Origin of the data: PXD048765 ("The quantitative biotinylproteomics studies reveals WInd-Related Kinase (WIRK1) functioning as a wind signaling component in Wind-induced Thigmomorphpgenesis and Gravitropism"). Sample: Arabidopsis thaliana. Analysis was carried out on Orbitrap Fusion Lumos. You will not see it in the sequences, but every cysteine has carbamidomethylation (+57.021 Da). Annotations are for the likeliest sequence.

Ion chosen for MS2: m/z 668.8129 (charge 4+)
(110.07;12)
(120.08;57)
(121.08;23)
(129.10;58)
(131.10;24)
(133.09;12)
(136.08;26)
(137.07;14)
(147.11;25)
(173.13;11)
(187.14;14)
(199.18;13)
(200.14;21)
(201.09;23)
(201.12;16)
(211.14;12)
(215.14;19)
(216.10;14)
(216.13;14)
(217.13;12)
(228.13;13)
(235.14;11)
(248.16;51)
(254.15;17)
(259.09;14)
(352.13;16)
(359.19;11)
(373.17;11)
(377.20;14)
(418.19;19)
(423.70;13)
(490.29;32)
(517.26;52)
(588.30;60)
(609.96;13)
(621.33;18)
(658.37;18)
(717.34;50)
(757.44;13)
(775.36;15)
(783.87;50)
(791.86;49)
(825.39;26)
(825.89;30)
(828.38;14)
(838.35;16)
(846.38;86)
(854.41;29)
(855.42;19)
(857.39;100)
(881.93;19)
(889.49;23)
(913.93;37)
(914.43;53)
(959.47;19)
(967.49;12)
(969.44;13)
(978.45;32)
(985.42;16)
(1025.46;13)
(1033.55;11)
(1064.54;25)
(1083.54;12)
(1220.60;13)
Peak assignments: y14++ 857.39 | b8 846.38 | b6 588.30 | y1-H2O 129.10 | immonium F 120.08 | y15++ isotope 914.43 | b5 517.26 | y2 248.16 | b7 717.34 | y13++ 791.86 | y15++ 913.93 | y16++ 978.45 | y4 490.29 | y14-CH4SO++ isotope 825.89 | y14-CH4SO++ 825.39 | y1 147.11 | b4-NH3++ 201.09 | y7 855.42 | b4 418.19 | b9 959.47 | y15-CH4SO++ 881.93 | y5 621.33 | int. LS 201.12 | b2 216.13 | y3 377.20 | int. SQ 216.10 | int. EE 259.09 | b8-H2O 828.38 | b8++ 423.70 | y10 1220.60 | y16-H2O++ 969.44 | immonium H 110.07 | y9 1083.54 | int. SDVA 373.17 | int. LS-CO 173.13 | y3-H2O 359.19
Hits:
1. SKSDVAEELMSQM[Oxidation]HDLSFMLETK, probability 0.60
2. SKSDVAEELM[Oxidation]SQMHDLSFMLETK, probability 0.40
The peaks do not settle the modification site.
Neutral mass: 2671.222 Da